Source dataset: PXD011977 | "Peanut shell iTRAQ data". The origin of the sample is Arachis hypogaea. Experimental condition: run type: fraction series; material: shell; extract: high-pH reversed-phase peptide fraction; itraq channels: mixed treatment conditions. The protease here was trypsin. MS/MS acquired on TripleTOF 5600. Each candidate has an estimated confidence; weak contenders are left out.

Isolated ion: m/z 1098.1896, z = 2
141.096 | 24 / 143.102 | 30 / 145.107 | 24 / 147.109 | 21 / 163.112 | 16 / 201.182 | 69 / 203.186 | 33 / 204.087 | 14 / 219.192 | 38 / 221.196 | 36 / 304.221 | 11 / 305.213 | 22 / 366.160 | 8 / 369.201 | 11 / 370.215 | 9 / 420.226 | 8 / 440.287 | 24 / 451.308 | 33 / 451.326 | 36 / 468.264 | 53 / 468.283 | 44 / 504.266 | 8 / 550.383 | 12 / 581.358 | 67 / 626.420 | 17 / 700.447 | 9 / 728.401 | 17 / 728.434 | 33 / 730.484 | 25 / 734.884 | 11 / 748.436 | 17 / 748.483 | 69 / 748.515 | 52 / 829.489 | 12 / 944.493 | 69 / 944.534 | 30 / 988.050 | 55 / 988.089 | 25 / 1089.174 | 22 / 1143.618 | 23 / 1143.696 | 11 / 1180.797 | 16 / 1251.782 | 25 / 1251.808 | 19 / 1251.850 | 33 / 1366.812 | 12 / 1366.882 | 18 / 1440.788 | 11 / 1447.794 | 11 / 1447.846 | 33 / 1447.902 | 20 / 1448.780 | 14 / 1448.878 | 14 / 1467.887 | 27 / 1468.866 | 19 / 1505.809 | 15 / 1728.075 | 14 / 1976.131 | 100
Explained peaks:
451.326  y1 +K[+304.2054]
550.383  y2 +V
748.483  y4 +PT
1180.797  y5 +K[+304.2054]
1251.808  y6 +A
626.420  y6^2
1467.887  y8 +TD
1728.075  y10 +LF
468.283  b1 +[+304.2054]-Y
581.358  b2 +L
728.434  b3 +F
829.489  b4 +T
944.493  b5 +D
1447.846  b7 +AK[+304.2054]
730.484  y4-18
440.287  a1
700.447  a3
1089.174  prec-18^2
305.213  tag ion
First choice: [+304.2054]-YLFTDAK[+304.2054]PTVK[+304.2054] (prob. 0.99)
PTMs: an iTRAQ 8-plex tag on the N-terminus, an iTRAQ 8-plex tag on K7 and an iTRAQ 8-plex tag on K11
Theoretical neutral mass: 2194.3130 Da
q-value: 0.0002
Precursor neutral mass: 2194.365 Da